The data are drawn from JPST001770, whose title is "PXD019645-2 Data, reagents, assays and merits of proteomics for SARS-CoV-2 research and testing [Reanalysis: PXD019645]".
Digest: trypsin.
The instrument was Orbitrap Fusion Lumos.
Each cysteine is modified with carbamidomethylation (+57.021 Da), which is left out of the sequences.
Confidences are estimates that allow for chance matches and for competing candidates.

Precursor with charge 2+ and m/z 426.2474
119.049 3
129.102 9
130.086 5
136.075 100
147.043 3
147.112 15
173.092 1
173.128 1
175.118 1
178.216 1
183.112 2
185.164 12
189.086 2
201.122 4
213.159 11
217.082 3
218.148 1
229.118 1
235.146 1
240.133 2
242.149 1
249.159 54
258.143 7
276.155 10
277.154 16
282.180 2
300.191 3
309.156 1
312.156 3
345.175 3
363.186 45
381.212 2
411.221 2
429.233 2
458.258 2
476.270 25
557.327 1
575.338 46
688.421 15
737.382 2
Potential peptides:
* YLVISEK | 99%
Molecular formula: C40H66N8O12
Monoisotopic mass: 850.4800 Da
Backbone bonds with an ion: 6 of 6
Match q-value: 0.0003
Measured neutral mass: 850.480 Da
Assigned peaks:
129.102: y1-H2O
130.086: y1-NH3
136.075: Imm-Y
147.112: y1
173.128: internal IS-CO
183.112: internal IS-H2O
185.164: internal LV-CO
189.086: internal SE-CO
201.122: internal IS
213.159: internal LV
217.082: internal SE
249.159: a2
258.143: y2-H2O
276.155: y2
277.154: b2
282.180: internal VIS-H2O
300.191: internal VIS
345.175: y3-H2O
363.186: y3
429.233: internal VISE
458.258: y4-H2O
476.270: y4
557.327: y5-H2O
575.338: y5
688.421: y6